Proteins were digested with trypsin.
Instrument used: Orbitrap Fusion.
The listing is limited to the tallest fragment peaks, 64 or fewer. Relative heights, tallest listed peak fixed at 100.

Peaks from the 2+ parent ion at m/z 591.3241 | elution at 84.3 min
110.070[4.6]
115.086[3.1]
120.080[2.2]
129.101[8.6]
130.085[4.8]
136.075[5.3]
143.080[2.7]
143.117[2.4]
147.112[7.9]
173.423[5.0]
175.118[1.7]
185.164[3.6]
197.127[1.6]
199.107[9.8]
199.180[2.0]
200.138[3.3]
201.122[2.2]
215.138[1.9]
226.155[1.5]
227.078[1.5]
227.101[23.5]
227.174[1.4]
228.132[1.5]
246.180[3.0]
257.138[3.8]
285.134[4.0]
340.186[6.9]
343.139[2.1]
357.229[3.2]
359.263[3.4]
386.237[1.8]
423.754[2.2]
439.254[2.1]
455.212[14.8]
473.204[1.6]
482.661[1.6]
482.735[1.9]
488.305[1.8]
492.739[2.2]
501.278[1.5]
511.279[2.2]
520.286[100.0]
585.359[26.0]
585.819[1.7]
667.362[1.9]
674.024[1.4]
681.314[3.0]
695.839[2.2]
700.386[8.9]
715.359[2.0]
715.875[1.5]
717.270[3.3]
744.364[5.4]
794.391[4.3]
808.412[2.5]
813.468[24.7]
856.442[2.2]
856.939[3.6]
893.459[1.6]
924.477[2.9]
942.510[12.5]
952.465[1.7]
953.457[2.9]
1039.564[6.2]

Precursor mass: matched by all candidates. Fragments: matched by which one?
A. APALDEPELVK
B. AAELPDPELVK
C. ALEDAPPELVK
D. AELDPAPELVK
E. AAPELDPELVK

AAPELDPELVK, listed as E. Matches among the b and y ions: 6 for A, 9 for B, 5 for C, 5 for D and 11 for E.

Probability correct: 99%
Fragment matches: 520.286: y(9)++ | 585.359: y(5)+ | 813.468: y(7)+ | 227.101: internal PE | 455.212: internal PELD | 942.510: y(8)+ | 199.107: internal PE-CO | 700.386: y(6)+ | 129.101: y(1)-H2O+ | 147.112: y(1)+ | 340.186: internal PEL | 1039.564: y(9)+ | 130.085: y(1)-NH3+ | 359.263: y(3)+ | 115.086: a(2)+ | 246.180: y(2)+ | 143.080: b(2)+ | 511.279: y(9)-H2O++ | 439.254: internal PELV | 488.305: y(4)+